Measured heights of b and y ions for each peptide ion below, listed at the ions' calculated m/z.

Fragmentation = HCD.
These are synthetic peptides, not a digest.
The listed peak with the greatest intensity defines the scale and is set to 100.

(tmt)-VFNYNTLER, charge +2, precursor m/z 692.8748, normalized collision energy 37
[
175.1190,100 y(1)
1056.5109,61 y(8)
329.2386,50 b(1)
590.3500,49 b(3)
753.4133,38 b(4)
867.4562,33 b(5)
968.5039,29 b(6)
476.3070,27 b(2)
909.4424,18 y(7)
632.3362,13 y(5)
795.3995,10 y(6)
518.2933,9 y(4)
417.2456,8 y(3)
304.1616,6 y(2)
1081.5880,6 b(7)
]

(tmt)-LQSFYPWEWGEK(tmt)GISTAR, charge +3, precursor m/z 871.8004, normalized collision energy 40
[
705.4133,100 b(4)
868.4766,93 b(5)
558.3448,72 b(3)
343.2543,69 b(1)
471.3128,50 b(2)
175.1190,45 y(1)
873.4623,24 y(13)(2+)
1147.6632,24 y(9)
667.3749,23 y(10)(2+)
1333.7426,23 y(10)
604.3413,18 y(6)
1745.9172,16 y(13)
961.5992,14 y(7)
434.2358,13 y(4)
481.3032,13 y(7)(2+)
246.1561,9 y(2)
574.3353,9 y(9)(2+)
1462.7852,9 y(11)
1151.6086,8 b(7)
1280.6512,8 b(8)
347.2037,7 y(3)
954.9939,6 y(14)(2+)
1090.6418,6 y(8)
731.8962,5 y(11)(2+)
824.9359,5 y(12)(2+)
1220.1411,5 b(17)(2+)
1648.8645,5 y(12)
545.8245,3 y(8)(2+)
547.3198,3 y(5)
965.5294,3 b(6)
1034.0406,3 b(13)(2+)
1005.5299,2 b(12)(2+)
1028.5281,2 y(15)(2+)
1072.0442,2 y(16)(2+)
1136.0735,1 y(17)(2+)
]

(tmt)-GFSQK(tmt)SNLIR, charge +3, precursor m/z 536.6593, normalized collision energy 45
[
175.1190,100 y(1)
604.3454,62 b(7)(2+)
434.2601,24 b(2)
503.8079,22 b(5)(2+)
287.1917,20 b(1)
547.3240,20 b(6)(2+)
649.3507,19 b(4)
521.2921,18 b(3)
602.3621,14 y(5)
288.2030,10 y(2)
401.2871,9 y(3)
515.3300,8 y(4)
661.3931,5 y(9)(2+)
587.8589,4 y(8)(2+)
660.8875,3 b(8)(2+)
544.3429,2 y(7)(2+)
480.3136,1 y(6)(2+)
]

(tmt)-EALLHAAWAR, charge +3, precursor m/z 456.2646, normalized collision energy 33
[
543.3340,100 b(3)
574.3096,93 y(5)
656.4180,77 b(4)
356.1879,67 y(6)(2+)
430.2499,57 b(2)
503.2725,57 y(4)
397.2421,47 b(5)(2+)
175.1190,31 y(1)
711.3685,19 y(6)
432.2354,18 y(3)
432.7607,18 b(6)(2+)
359.2128,14 b(1)
246.1561,8 y(2)
468.2792,8 b(7)(2+)
412.7299,3 y(7)(2+)
824.4526,3 y(7)
504.7905,1 y(9)(2+)
596.8375,1 b(9)(2+)
]

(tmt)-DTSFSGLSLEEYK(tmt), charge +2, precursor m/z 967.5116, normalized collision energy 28
[
539.3391,100 y(2)
376.2757,95 y(1)
345.1971,91 b(1)
997.5403,87 y(6)
668.3817,72 y(3)
937.4828,70 b(7)
680.3453,56 b(4)
1254.6779,54 y(9)
797.4243,52 y(4)
533.2769,49 b(3)
767.3773,47 b(5)
910.5083,47 y(5)
1395.6841,46 b(11)
446.2448,42 b(2)
1266.6415,42 b(10)
1167.6459,41 y(8)
1024.5149,40 b(8)
824.3987,26 b(6)
1488.7783,25 y(11)
1401.7463,23 y(10)
1589.8260,22 y(12)
1110.6244,18 y(7)
1558.7474,17 b(12)
]

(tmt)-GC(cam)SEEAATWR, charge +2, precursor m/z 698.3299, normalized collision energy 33
[
175.1190,100 y(1)
792.3395,66 b(5)
604.3202,65 y(5)
934.4138,51 b(7)
1035.4614,49 b(8)
663.2969,41 b(4)
863.3766,39 b(6)
733.3628,31 y(6)
287.1917,19 b(1)
361.1983,17 y(2)
447.2223,16 b(2)
949.4374,14 y(8)
534.2543,10 b(3)
1109.4680,9 y(9)
1221.5408,9 b(9)
462.2459,8 y(3)
533.2831,8 y(4)
862.4053,7 y(7)
]

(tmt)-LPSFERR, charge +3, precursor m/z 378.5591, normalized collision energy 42
[
343.2543,100 b(1)
175.1190,70 y(1)
396.2116,28 y(6)(2+)
166.1137,15 y(2)(2+)
527.3391,15 b(3)
331.2201,6 y(2)
347.6852,5 y(5)(2+)
607.3311,5 y(4)
791.4158,5 y(6)
304.1692,4 y(4)(2+)
440.3070,4 b(2)
694.3631,4 y(5)
230.6350,3 y(3)(2+)
]

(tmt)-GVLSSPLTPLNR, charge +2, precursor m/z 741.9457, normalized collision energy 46
[
287.1917,100 b(1)
386.2601,86 b(2)
673.4082,69 b(5)
175.1190,63 y(1)
586.3762,52 b(4)
499.3441,36 b(3)
897.5153,17 y(8)
810.4832,16 y(7)
883.5450,12 b(7)
984.5472,12 y(9)
289.1619,11 y(2)
600.3464,8 y(5)
1097.6313,5 y(10)
357.2189,3 y(6)(2+)
713.4304,3 y(6)
402.2459,2 y(3)
770.4610,2 b(6)
1196.6997,2 y(11)
]

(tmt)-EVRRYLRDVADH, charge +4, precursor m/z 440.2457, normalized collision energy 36
[
534.9686,100 b(11)(3+)
156.0768,97 y(1)
359.2128,42 b(1)
439.9245,25 b(8)(3+)
467.2566,19 y(11)(3+)
496.6263,19 b(10)(3+)
271.1037,13 y(2)
401.5822,13 b(7)(3+)
307.6948,11 b(3)(2+)
458.2812,9 b(2)
342.1408,8 y(3)
441.2092,7 y(4)
472.9473,6 b(9)(3+)
523.8190,6 b(6)(2+)
385.7454,5 b(4)(2+)
382.2001,4 y(9)(3+)
494.7460,4 y(8)(2+)
556.2361,3 y(5)
]

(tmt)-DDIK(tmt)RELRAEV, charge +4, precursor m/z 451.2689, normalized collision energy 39
[
460.2241,100 b(2)
448.2838,50 y(9)(3+)
345.1971,25 b(1)
465.7867,14 b(4)(2+)
486.6261,11 y(10)(3+)
118.0863,10 y(1)
587.3511,9 y(5)
716.3937,8 y(6)
362.8939,6 b(5)(3+)
405.9081,5 b(6)(3+)
443.6028,5 b(7)(3+)
573.3082,4 b(3)
410.5891,3 y(8)(3+)
664.9006,2 b(7)(2+)
]